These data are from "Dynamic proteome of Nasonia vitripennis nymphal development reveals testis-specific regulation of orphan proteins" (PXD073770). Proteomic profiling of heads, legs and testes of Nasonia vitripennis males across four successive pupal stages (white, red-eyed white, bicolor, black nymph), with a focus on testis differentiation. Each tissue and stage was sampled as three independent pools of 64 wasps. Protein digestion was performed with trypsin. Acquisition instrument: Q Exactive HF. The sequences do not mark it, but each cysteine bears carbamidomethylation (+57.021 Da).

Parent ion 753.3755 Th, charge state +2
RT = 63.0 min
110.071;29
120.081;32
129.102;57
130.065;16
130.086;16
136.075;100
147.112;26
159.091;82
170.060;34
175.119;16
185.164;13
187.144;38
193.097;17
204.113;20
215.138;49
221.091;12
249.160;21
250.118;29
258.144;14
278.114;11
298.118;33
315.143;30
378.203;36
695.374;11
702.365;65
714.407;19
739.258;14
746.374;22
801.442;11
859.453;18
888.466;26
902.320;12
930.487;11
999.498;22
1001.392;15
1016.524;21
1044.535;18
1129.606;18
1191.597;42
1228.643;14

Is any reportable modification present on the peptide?
None to report.

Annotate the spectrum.
y1 (147.112), y6 (746.374), y7 (859.453), y8 (930.487), y9 (1044.535), y10 (1191.597), b2 (315.143), y1-H2O (129.102), y1-NH3 (130.086), y2-NH3 (258.144), b2-NH3 (298.118), F immonium (120.081), W immonium (159.091)

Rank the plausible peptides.
WQFNAIDEQVQK
Chance of being right: 99%

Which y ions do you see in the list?
y1, y6, y7, y8, y9 and y10.

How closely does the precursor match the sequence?
The calculated m/z is 753.3728, so the error is +3.6 ppm.

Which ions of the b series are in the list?
b2.